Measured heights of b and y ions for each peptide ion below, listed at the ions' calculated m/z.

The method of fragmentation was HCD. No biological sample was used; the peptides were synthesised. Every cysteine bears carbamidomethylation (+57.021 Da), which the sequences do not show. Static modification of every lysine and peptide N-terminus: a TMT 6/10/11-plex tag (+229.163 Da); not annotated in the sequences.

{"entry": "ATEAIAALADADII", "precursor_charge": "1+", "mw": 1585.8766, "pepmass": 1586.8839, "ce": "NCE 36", "mz": [301.2073, 402.2550, 531.2976, 602.3347, 715.4188, 786.4559, 857.4930, 970.5771, 1041.6141, 1156.6411, 1342.7052], "height": [190, 130, 659, 999, 729, 829, 629, 180, 30, 80, 40], "label": ["b(1)", "b(2)", "b(3)", "b(4)", "b(5)", "b(6)", "b(7)", "b(8)", "b(9)", "b(10)", "b(12)"]}

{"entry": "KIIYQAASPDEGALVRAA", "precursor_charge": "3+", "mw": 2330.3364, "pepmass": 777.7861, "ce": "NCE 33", "mz": [294.2177, 317.1932, 350.7597, 407.3018, 416.2616, 488.8334, 499.7669, 529.3456, 543.2829, 552.8627, 587.4281, 588.3813, 600.3828, 623.8998, 657.4042, 667.4158, 700.5121, 773.4557, 786.4468, 813.5963, 837.9770, 866.4877, 901.4738, 902.0063, 958.5483, 976.6595, 998.5266, 1085.5586, 1104.7181, 1156.5957, 1175.7552, 1227.6328, 1246.7924, 1333.8243, 1355.6914, 1518.7546], "height": [94, 47, 270, 540, 47, 400, 223, 59, 59, 999, 59, 940, 47, 823, 247, 646, 59, 165, 400, 82, 47, 47, 118, 59, 12, 59, 494, 259, 47, 188, 47, 129, 47, 47, 47, 47], "label": ["b(1) 2+", "y(3)", "b(2) 2+", "b(3) 2+", "y(4)", "b(4) 2+", "y(10) 2+", "y(5)", "y(11) 2+", "b(5) 2+", "b(1)", "b(6) 2+", "y(6)", "b(7) 2+", "y(7)", "b(8) 2+", "b(2)", "b(10) 2+", "y(8)", "b(3)", "b(11) 2+", "b(12) 2+", "y(9)", "b(13) 2+", "b(14) 2+", "b(4)", "y(10)", "y(11)", "b(5)", "y(12)", "b(6)", "y(13)", "b(7)", "b(8)", "y(14)", "y(15)"]}

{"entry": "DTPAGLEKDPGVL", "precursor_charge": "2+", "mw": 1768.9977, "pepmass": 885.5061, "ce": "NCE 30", "mz": [345.1971, 385.2445, 446.2448, 614.3347, 635.8740, 662.8873, 671.3562, 693.3875, 741.9139, 770.4246, 784.4402, 819.9588, 857.5294, 913.4828, 986.5720, 1156.6775, 1324.7673, 1385.7677, 1425.8151], "height": [80, 30, 80, 20, 30, 10, 20, 999, 10, 60, 10, 150, 20, 20, 10, 20, 40, 20, 20], "label": ["b(1)", "y(4)", "b(2)", "b(4)", "b(8) 2+", "y(11) 2+", "b(5)", "b(9) 2+", "b(10) 2+", "b(11) 2+", "b(6)", "b(12) 2+", "y(6)", "b(7)", "y(7)", "y(9)", "y(11)", "b(9)", "y(12)"]}